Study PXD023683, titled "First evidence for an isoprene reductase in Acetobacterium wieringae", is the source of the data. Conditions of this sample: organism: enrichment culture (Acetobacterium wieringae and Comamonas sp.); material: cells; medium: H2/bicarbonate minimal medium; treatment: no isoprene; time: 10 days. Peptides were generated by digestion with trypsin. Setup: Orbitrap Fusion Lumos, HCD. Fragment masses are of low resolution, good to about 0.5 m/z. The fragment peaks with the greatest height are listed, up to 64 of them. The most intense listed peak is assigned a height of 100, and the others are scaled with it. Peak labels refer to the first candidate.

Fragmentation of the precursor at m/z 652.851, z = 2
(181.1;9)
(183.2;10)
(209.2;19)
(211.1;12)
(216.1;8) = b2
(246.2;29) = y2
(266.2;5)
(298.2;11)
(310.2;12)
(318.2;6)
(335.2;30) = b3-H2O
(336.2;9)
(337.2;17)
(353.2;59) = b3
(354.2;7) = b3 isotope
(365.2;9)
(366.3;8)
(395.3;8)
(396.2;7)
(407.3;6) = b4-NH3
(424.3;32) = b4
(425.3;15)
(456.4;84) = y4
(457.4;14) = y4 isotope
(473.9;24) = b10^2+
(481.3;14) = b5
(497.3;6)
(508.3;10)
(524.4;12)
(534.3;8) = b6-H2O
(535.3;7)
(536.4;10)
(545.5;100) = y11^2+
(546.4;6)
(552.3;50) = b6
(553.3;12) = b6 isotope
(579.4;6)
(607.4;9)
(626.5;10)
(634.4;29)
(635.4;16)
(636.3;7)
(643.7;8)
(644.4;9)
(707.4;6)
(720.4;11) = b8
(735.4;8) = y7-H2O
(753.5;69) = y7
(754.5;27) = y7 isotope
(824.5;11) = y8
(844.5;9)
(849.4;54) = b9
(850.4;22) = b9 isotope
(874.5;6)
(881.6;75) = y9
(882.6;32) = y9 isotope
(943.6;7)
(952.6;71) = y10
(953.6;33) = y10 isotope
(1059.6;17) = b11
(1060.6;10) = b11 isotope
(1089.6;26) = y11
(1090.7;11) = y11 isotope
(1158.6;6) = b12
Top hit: SQHAGAPAEPIVK (confidence 99%)
Molecular formula: C57H93N17O18; Calculated monoisotopic mass: 1303.6884 Da; Share of listed intensity explained: 74%; Cleavages seen: 10 of 12; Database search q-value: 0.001; Measured neutral mass: 1303.687 Da